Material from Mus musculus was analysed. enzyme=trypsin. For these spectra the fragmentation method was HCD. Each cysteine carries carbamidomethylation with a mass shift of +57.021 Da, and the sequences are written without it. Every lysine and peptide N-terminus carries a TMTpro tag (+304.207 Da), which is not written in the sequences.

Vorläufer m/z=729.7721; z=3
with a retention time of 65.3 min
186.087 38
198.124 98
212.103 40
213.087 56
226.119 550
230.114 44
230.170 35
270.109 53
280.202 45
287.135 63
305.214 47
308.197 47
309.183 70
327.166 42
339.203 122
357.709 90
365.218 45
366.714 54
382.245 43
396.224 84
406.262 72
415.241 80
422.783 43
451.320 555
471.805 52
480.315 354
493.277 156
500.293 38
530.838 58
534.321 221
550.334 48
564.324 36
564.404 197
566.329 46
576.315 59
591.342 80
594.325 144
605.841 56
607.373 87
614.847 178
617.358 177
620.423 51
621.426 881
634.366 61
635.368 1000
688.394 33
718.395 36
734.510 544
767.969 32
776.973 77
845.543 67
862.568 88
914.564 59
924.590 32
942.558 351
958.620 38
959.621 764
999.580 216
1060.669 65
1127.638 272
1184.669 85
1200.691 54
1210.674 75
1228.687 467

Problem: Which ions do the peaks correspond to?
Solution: GQ internal at 186.09, PQ-CO internal at 198.12, QT-H2O internal at 212.10, PQ internal at 226.12, QT internal at 230.11, GQT internal at 287.14, cleaved tag at 305.21, PPL internal at 308.20, QTP internal at 327.17, PQL internal at 339.20, PPLG internal at 365.22, PLGQ internal at 396.22, b1 at 406.26, y1 at 451.32, y6-NH3 2+ at 471.81, y6 2+ at 480.32, PPLGQ internal at 493.28, y7 2+ at 530.84, b2 at 534.32, y2 at 564.40, PPLGQT internal at 594.33, a3 at 607.37, b3-H2O at 617.36, y3 at 621.43, b3 at 635.37, y4 at 734.51, y12-H2O 2+ at 767.97, y12 2+ at 776.97, y5-NH3 at 845.54, y5 at 862.57, a6 at 914.56, b6 at 942.56, y6 at 959.62, b7 at 999.58, y7 at 1060.67, b8 at 1127.64, a9 at 1200.69, b9-H2O at 1210.67, b9 at 1228.69

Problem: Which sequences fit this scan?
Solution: TQTPPLGQTPQLGLK (confidence 99%)

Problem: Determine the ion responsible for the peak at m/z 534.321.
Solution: The ion at m/z 534.321 is b2, corresponding to the first 2 residues (TQ), charge 1+.